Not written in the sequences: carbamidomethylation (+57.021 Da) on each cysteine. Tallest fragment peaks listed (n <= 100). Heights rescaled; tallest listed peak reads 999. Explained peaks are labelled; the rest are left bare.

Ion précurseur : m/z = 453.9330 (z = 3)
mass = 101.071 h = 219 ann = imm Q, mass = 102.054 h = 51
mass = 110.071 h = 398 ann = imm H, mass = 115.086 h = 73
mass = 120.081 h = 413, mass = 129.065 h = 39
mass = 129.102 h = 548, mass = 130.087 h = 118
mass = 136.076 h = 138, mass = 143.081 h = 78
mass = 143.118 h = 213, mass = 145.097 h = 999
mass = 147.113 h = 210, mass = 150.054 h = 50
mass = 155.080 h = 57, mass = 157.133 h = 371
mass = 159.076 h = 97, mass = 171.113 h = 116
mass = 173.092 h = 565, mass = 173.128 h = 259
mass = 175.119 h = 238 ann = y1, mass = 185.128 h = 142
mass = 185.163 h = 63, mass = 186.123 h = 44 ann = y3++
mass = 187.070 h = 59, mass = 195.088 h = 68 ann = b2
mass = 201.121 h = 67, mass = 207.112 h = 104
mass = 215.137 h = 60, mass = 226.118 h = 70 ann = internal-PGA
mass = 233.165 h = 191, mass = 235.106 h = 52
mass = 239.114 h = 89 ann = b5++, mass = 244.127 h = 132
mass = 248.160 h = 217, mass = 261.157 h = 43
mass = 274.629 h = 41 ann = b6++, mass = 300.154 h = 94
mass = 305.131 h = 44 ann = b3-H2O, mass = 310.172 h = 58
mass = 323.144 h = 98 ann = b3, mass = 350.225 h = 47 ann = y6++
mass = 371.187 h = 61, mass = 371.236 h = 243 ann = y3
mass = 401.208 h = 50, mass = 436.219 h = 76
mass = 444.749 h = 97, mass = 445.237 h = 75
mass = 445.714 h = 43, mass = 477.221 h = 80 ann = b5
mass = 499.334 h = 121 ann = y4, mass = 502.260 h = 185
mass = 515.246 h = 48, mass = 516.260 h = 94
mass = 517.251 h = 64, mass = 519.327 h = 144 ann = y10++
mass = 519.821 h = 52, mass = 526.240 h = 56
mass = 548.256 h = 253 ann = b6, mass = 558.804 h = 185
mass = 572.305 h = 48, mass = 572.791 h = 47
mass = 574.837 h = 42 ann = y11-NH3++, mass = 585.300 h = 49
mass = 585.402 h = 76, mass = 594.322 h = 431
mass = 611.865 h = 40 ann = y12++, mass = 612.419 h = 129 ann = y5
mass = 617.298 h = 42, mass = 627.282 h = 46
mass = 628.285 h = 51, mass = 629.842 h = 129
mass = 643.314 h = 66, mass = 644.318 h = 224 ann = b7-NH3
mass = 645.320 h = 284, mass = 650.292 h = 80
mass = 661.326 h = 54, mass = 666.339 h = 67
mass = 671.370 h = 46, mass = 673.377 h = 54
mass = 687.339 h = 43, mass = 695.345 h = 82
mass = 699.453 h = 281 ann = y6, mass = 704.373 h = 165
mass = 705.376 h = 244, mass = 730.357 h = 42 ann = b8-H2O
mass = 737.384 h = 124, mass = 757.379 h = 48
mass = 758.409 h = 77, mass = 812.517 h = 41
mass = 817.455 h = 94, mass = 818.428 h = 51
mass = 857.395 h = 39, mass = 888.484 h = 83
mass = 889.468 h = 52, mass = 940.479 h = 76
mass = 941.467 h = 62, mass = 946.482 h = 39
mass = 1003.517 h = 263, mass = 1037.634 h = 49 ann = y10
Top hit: HGQPGAISLKPVR (confident, 99%)
Modifications: none; Formula: C60H102N20O16; Intensity explained: 23%; Cleavages seen: 10 of 12; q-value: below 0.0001; Neutral mass: 1358.777 Da; Order not fixed by the main ion series: P4-G5, P11-V12
Another precursor seems to contribute: TAAIDAINRGETK, 3+, precursor 453.91. Ions: 147.113 y1; 173.092 b2; 244.127 b3; 248.160 y2; 817.455 y7; 888.484 y8; 1003.517 y9

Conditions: Peptides were generated by digestion with trypsin. Precursors were fragmented using HCD; instrument: Orbitrap Exploris 480.